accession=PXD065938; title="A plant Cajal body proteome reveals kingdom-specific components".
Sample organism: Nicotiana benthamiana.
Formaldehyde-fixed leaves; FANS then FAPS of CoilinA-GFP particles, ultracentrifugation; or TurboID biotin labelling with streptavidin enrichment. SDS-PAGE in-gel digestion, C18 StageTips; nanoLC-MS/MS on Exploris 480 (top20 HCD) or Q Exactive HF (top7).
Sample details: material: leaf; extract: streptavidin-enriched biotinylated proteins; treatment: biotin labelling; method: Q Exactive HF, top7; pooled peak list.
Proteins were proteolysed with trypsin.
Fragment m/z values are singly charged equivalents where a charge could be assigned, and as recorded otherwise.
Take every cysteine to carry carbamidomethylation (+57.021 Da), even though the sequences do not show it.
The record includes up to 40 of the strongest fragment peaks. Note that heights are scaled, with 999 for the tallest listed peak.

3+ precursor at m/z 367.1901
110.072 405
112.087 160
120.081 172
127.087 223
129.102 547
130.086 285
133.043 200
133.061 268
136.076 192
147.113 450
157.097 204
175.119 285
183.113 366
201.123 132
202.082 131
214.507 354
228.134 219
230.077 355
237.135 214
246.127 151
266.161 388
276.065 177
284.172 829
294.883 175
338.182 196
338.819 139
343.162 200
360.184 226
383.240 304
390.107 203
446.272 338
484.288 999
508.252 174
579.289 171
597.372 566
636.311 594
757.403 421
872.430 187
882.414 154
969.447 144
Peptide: LNDCITVHK
Probability: 0.99
Next best: -
PTMs: only the fixed ones | Molecular formula: C46H78N14O15S | Calculated monoisotopic mass: 1098.5492 Da | Precursor mass error: -0.6 ppm | Share of listed intensity explained: 67% | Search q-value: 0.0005 | Precursor neutral mass: 1098.548 Da | Stretches of unproven order: L1-N2
Interpreted peaks: {"484.29": "y4", "284.17": "y2", "597.37": "y5", "129.10": "y1-H2O", "147.11": "y1", "757.40": "y6", "110.07": "imm H", "266.16": "y2-H2O", "183.11": "int(TV-H2O)", "230.08": "int(ND)", "383.24": "y3", "130.09": "y1-NH3", "228.13": "b2", "237.14": "int(VH)", "390.11": "int(NDC)", "133.04": "imm C(cam)", "343.16": "b3", "338.18": "int(TVH)", "872.43": "y7", "276.07": "int(DC)", "969.45": "y8-NH3", "201.12": "int(TV)", "202.08": "int(ND-CO)"}